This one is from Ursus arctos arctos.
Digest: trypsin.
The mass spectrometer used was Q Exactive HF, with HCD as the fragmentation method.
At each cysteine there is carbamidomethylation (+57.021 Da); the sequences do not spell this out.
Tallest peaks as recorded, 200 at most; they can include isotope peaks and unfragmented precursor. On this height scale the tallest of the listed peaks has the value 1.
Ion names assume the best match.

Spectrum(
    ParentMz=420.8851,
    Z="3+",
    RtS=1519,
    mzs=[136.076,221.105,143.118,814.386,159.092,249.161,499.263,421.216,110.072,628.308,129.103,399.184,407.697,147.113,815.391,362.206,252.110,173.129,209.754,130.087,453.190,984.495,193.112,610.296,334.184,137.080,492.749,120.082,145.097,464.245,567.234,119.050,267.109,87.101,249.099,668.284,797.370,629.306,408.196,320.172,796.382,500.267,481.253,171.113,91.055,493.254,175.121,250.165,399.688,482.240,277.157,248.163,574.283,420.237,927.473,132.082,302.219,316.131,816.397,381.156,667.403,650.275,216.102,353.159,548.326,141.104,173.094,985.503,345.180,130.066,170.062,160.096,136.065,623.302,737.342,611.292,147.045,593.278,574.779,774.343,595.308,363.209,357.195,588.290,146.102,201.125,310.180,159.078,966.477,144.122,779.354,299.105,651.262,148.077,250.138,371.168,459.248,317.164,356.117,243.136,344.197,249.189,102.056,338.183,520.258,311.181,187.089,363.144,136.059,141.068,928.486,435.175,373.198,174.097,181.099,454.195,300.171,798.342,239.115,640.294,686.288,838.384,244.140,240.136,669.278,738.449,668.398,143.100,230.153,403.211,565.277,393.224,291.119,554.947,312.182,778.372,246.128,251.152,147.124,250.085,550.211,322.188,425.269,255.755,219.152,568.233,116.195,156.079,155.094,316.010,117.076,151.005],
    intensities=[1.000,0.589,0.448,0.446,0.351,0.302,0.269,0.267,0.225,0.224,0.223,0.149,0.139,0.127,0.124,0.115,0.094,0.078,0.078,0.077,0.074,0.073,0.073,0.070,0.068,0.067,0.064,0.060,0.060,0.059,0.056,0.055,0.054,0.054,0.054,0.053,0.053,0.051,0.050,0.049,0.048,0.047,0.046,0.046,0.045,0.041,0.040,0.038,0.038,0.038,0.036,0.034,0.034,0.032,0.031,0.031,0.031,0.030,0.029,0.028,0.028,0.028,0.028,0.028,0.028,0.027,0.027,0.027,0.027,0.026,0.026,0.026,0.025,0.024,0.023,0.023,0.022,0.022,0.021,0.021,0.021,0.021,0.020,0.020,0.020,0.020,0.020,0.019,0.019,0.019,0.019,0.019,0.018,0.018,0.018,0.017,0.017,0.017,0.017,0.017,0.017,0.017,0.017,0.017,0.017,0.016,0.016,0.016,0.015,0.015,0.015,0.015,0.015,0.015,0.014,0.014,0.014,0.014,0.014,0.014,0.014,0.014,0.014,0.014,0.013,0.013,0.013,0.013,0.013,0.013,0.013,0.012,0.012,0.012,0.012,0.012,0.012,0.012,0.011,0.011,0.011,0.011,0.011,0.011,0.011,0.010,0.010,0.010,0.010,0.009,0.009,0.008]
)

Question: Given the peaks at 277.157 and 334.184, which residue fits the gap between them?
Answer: The spacing of 57.027 matches glycine (G), whose residue mass is 57.021.

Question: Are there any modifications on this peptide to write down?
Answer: No modifications to list.

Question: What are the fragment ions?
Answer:
- y1+, 147.113
- y2+, 248.163
- y3+, 362.206
- y4+, 499.263
- y4++, 250.138
- y5+, 628.308
- y6+, 814.386
- y6++, 407.697
- y7+, 927.473
- y7++, 464.245
- y8+, 984.495
- y8++, 492.749
- y9++, 574.283
- b2+, 277.157
- b3+, 334.184
- y1-H2O+, 129.103
- y1-NH3+, 130.087
- y2-H2O+, 230.153
- y3-H2O+, 344.197
- y3-NH3+, 345.180
- y3-NH3++, 173.094
- y4-H2O+, 481.253
- y4-NH3+, 482.240
- y5-H2O+, 610.296
- y5-NH3+, 611.292
- y6-H2O+, 796.382
- y6-NH3+, 797.370
- y6-NH3++, 399.184
- y8-H2O+, 966.477
- y9-H2O++, 565.277
- a2+, 249.161
- int GI-CO, 143.118
- int GI, 171.113
- int EH-CO, 239.115
- int EH-H2O, 249.099
- int HN, 252.110
- int EH, 267.109
- int IW, 300.171
- int WE, 316.131
- int HNT, 353.159
- int GIW, 357.195
- int EHN-H2O, 363.144
- int EHN, 381.156
- int WEH, 453.190
- int YGIW, 520.258
- int WEHN, 567.234
- immonium E, 102.056
- immonium H, 110.072
- immonium Y, 136.076
- immonium W, 159.092
- immonium Y isotope, 137.080
- int GI-CO isotope, 144.122
- immonium W isotope, 160.096
- y3+ isotope, 363.209
- y6-NH3++ isotope, 399.688
- y6++ isotope, 408.196
- int WEH isotope, 454.195
- y8++ isotope, 493.254
- y4+ isotope, 500.267
- int WEHN isotope, 568.233
- y9++ isotope, 574.779
- y5+ isotope, 629.306
- y6+ isotope, 815.391
- y6+ 2nd isotope, 816.397
- y8+ isotope, 985.503

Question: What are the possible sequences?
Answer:
* IYGIWEHNTK (confidence 0.99)

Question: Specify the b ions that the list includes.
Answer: b2 and b3.

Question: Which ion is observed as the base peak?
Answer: The identity of the m/z 136.076 peak is immonium Y: the immonium ion of tyrosine.

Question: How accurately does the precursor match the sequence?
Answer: We calculate m/z 420.8839, so the error is +2.9 ppm.

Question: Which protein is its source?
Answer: Apolipoprotein B (APOB, A0A452SJS0, Ursus americanus), residues 3423 to 3432 (not unique: other genes encoding it, 1).